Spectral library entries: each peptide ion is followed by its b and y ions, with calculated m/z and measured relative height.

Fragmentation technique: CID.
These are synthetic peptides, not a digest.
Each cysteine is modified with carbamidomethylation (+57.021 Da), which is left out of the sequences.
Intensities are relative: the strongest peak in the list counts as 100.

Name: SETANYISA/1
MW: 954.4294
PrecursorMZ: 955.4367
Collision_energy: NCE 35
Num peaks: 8
453.234 1 y4
503.210 6 b5
567.277 5 y5
638.314 5 y6
666.273 48 b6
739.362 9 y7
779.357 100 b7
866.389 36 b8

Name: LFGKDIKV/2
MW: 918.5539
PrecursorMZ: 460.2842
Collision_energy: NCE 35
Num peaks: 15
246.181 8 y2
261.160 26 b2
318.181 2 b3
330.208 4 y6++
359.265 89 y3
401.745 39 b7++
403.742 25 y7++
446.276 6 b4
474.292 3 y4
561.303 100 b5
602.387 2 y5
659.409 70 y6
674.387 14 b6
802.482 6 b7
806.477 7 y7

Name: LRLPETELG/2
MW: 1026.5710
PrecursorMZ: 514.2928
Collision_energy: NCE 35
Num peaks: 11
189.123 4 y2
270.192 2 b2
383.277 2 b3
419.214 2 y4
420.235 11 b7++
476.777 100 b8++
609.372 3 b5
645.309 2 y6
710.420 2 b6
758.393 3 y7
839.462 20 b7

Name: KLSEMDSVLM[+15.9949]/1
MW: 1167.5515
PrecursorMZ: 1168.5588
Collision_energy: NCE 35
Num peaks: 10
458.261 1 b4
589.301 4 b5
704.328 28 b6
711.305 2 y6
791.360 6 b7
840.348 3 y7
890.429 69 b8
927.380 5 y8
1003.513 100 b9
1040.464 7 y9

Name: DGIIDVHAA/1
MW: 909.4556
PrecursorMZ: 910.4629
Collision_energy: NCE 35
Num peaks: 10
298.151 9 y3
397.219 7 y4
512.246 6 y5
514.251 3 b5
613.319 5 b6
625.330 5 y6
738.414 4 y7
750.378 52 b7
795.436 29 y8
821.415 100 b8

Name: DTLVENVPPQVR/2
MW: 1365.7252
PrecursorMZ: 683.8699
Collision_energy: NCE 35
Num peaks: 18
274.187 2 y2
330.166 3 b3
429.234 5 b4
499.299 4 y4
519.291 3 y9++
558.277 3 b5
575.833 2 y10++
596.352 100 y5
626.356 1 y11++
672.320 3 b6
695.420 5 y6
771.388 61 b7
809.463 7 y7
868.441 3 b8
938.505 12 y8
1037.574 6 y9
1093.552 2 b10
1192.621 2 b11

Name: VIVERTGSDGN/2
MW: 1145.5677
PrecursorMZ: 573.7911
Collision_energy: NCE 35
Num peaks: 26
190.082 6 y2
213.160 84 b2
305.109 6 y3
312.228 32 b3
349.713 1 b6++
353.659 1 y7++
392.141 13 y4
418.181 3 y8++
421.740 3 b8++
441.271 28 b4
449.163 16 y5
467.715 7 y9++
479.254 37 b9++
507.764 100 b10++
524.257 4 y10++
550.210 38 y6
597.372 91 b5
698.420 51 b6
706.311 40 y7
755.441 68 b7
835.354 57 y8
842.473 53 b8
934.422 28 y9
957.500 43 b9
1014.521 34 b10
1047.506 4 y10

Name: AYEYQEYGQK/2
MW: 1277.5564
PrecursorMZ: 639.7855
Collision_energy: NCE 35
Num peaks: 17
235.108 33 b2
275.171 4 y2
332.193 26 y3
364.150 25 b3
495.256 34 y4
522.735 16 y8++
527.214 16 b4
604.267 15 y9++
624.299 41 y5
655.272 12 b5
752.357 46 y6
784.315 19 b6
915.421 100 y7
947.378 25 b7
1004.400 6 b8
1044.463 79 y8
1132.458 20 b9

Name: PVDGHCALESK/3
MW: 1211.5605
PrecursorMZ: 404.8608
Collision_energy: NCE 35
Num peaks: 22
147.113 4 y1
197.128 8 b2
234.145 49 y2
253.622 15 b5++
312.155 8 b3
333.637 14 b6++
354.173 17 y6++
363.187 5 y3
369.177 20 b4
422.703 6 y7++
425.697 9 b8++
451.213 13 y8++
476.271 25 y4
490.219 77 b9++
506.236 15 b5
508.727 100 y9++
533.735 8 b10++
547.309 16 y5
558.261 59 y10++
707.339 15 y6
737.304 5 b7
850.388 4 b8

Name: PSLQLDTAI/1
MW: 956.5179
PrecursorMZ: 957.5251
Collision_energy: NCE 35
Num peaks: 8
298.176 1 b3
426.235 31 b4
539.319 27 b5
654.346 90 b6
660.356 5 y6
755.393 31 b7
773.440 6 y7
826.430 100 b8

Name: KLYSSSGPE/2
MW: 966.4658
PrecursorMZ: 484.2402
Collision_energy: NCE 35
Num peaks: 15
242.186 19 b2
245.113 76 y2
246.644 5 b4++
302.135 32 y3
389.167 29 y4
405.250 100 b3
410.714 22 b8++
476.199 32 y5
492.282 20 b4
563.231 87 y6
579.314 26 b5
666.346 37 b6
723.367 78 b7
726.294 49 y7
839.378 1 y8

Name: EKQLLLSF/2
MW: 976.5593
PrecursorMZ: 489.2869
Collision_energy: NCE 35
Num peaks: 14
166.086 48 y1
253.118 100 y2
258.145 3 b2
366.202 70 y3
386.203 3 b3
406.747 28 b7++
424.766 5 y7++
479.286 63 y4
499.287 10 b4
592.370 5 y5
612.372 20 b5
720.429 7 y6
725.456 23 b6
812.488 45 b7

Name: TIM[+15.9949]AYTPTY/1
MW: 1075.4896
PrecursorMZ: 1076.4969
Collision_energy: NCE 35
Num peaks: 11
362.174 2 b3
380.182 8 y3
433.212 6 b4
481.229 27 y4
596.275 13 b5
644.293 4 y5
697.323 100 b6
715.330 2 y6
794.375 3 b7
862.365 13 y7
895.423 18 b8